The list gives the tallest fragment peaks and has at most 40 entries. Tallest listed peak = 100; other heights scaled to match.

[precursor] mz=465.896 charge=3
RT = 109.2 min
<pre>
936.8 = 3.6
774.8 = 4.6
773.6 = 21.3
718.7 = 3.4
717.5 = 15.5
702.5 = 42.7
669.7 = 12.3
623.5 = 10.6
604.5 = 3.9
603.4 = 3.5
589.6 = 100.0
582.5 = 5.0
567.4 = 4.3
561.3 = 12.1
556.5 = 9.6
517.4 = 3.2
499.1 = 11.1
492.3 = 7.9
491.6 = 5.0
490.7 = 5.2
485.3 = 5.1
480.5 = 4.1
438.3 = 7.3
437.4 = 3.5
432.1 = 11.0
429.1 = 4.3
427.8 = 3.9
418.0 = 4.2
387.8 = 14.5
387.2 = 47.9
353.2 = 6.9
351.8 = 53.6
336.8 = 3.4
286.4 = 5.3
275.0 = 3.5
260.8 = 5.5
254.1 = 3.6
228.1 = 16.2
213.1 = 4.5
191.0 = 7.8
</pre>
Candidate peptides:
1. FASMHKAYSPEK [0.80]
2. anything else [0.20]
Measured neutral mass: 1394.666 Da
Peaks accounted for:
m/z 623.5: y5
m/z 480.5: y8^2
m/z 589.6: y10^2
m/z 437.4: b4
m/z 702.5: b6
m/z 351.8: b6^2
m/z 773.6: b7
m/z 387.2: b7^2
m/z 561.3: b10^2
m/z 556.5: b5-18
m/z 774.8: b7 iso1

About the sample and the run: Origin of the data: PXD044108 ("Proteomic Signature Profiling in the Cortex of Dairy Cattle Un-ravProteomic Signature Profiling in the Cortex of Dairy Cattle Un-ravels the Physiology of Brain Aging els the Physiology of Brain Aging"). The sample derives from Bos taurus. The digest was prepared with trypsin. Spectra were acquired by CID fragmentation; the instrument was LTQ Orbitrap. Fragments were measured at unit resolution, so match them within 0.5 m/z.